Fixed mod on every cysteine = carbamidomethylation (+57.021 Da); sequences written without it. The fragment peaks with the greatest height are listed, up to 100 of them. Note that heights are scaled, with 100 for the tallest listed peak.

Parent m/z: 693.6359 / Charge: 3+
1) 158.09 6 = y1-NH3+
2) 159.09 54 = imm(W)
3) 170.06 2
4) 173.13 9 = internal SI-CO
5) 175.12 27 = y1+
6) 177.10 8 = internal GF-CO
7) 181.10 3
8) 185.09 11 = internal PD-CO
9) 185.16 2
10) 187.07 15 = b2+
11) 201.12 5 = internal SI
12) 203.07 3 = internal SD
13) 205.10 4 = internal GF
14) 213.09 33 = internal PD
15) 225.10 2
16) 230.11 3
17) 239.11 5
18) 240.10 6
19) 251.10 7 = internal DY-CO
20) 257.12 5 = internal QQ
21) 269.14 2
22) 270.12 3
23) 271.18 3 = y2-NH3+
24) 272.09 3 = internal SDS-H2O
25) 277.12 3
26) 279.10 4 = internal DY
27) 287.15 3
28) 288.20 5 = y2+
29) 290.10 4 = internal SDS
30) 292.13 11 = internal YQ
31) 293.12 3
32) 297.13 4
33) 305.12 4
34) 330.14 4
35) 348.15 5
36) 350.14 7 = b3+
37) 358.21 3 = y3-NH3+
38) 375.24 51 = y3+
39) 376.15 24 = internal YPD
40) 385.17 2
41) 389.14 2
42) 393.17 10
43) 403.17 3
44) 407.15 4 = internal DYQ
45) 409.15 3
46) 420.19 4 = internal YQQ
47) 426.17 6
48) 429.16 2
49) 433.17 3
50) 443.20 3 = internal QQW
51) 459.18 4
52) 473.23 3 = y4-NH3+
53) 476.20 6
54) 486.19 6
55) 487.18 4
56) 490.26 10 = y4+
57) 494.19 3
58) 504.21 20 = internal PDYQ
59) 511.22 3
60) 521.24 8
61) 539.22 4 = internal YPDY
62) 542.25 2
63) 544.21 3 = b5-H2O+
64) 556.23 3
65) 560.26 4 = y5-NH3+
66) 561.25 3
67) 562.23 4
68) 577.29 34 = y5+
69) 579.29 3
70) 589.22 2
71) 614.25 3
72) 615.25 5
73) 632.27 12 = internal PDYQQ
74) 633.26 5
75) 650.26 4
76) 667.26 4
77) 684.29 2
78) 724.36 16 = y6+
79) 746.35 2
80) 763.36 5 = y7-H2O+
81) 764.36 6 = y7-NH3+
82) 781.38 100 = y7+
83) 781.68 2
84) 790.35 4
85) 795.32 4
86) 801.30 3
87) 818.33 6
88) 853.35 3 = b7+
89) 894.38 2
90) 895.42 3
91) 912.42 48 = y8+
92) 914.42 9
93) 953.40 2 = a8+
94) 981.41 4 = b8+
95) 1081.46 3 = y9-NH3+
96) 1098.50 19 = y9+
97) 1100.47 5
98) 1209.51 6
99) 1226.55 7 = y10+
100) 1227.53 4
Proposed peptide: GEYPDYQQWMGFSDSIR - confident, 99%
Mods: none
Molecular formula: C93H127N23O30S
Precursor error: +0.9 ppm
Intensity explained: 75%
Bond coverage: 12 of 16
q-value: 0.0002
Neutral mass: 2077.886 Da
Stretches of unproven order: G1-E2, P4-Q7

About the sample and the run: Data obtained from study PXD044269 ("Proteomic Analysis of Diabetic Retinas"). Sampled organism(s): Mus musculus. The sample: strain: C57BL/6J; material: retina; extract: global proteome (no glycan enrichment). The protein sample was treated with trypsin for digestion. Mass spectrometer LTQ Orbitrap Velos, fragmentation HCD.